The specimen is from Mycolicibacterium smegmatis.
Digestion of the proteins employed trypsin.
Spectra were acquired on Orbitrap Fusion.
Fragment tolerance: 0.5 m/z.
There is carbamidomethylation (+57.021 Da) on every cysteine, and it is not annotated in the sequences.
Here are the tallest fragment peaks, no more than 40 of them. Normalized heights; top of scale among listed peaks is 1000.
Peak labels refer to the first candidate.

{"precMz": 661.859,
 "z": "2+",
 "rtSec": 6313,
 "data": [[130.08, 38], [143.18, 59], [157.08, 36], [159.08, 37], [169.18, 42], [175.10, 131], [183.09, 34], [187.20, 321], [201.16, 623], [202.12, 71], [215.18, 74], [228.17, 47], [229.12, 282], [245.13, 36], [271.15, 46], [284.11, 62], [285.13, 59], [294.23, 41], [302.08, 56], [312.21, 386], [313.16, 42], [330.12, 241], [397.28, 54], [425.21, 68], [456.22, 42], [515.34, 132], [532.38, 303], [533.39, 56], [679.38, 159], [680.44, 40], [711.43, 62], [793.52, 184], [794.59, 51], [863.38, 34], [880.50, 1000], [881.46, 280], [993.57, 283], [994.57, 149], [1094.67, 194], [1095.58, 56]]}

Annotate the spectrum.
880.50 is y7 | 201.16 is a2 | 312.21 is b3-H2O | 532.38 is y4 | 993.57 is y8 | 229.12 is b2 | 881.46 is y7 isotope | 330.12 is b3 | 1094.67 is y9 | 793.52 is y6 | 679.38 is y5 | 994.57 is y8 isotope | 515.34 is y4-NH3 | 175.10 is y1 | 425.21 is b4-H2O | 1095.58 is y9 isotope | 533.39 is y4 isotope | 302.08 is a3 | 397.28 is y6++ | 794.59 is y6 isotope | 271.15 is y2-NH3 | 680.44 is y5 isotope | 157.08 is y1-H2O | 863.38 is y7-NH3

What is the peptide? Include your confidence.
* DLTISNFPFLR [secure, 99%]